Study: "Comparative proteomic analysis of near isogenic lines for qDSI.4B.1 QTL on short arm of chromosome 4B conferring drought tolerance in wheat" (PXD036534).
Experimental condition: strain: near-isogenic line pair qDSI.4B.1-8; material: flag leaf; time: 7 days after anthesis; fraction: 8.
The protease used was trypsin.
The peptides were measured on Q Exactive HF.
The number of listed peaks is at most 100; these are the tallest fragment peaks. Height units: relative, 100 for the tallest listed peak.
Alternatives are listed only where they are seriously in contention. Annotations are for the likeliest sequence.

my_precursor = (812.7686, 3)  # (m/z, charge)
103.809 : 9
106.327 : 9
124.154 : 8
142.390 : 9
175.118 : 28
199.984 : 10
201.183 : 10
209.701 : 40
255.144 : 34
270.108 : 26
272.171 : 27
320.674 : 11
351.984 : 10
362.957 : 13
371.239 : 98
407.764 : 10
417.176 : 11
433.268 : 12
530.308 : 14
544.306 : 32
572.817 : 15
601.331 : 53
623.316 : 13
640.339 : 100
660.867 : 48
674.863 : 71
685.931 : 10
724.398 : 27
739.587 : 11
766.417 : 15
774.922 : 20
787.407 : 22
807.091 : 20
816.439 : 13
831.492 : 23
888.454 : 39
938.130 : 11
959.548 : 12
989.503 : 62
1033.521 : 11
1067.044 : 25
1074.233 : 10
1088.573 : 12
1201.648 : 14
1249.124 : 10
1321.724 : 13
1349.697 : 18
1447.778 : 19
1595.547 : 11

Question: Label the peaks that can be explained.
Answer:
175.118  y1 +R
272.171  y2 +P
371.239  y3 +V
640.339  y6 +PGD
320.674  y6++
787.407  y7 +F
888.454  y8 +T
989.503  y9 +T
1088.573  y10 +V
1349.697  y13 +GGF
433.268  b1 +(+304.21)-Q
831.492  b4 +RIE
959.548  b5 +Q
544.306  b6++ +Q
572.817  b7++ +G
1201.648  b8 +G
601.331  b8++
674.863  b9++ +F
1447.778  b10 +V
724.398  b10++
774.922  b11++ +T
1033.521  b16++
255.144  y2-NH3
623.316  y6-NH3
766.417  b11-NH3++
816.439  b12-H2O++
807.091  precursor-NH3+++
270.108  internal-PGD
417.176  internal-FPGD

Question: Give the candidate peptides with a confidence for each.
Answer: (+304.21)-QRIEQQGGFVTTFPGDVPR - firm

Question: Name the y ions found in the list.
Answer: y1, y2, y3, y6, y7, y8, y9, y10 and y13.

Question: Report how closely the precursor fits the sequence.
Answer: The theoretical value, m/z 812.7694, yields a relative error of -1.0 ppm.

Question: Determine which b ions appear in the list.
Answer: b1, b4, b5, b6, b7, b8, b9, b10, b11 and b16.

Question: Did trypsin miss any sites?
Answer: Missed cleavages: 1; C-terminal to R2.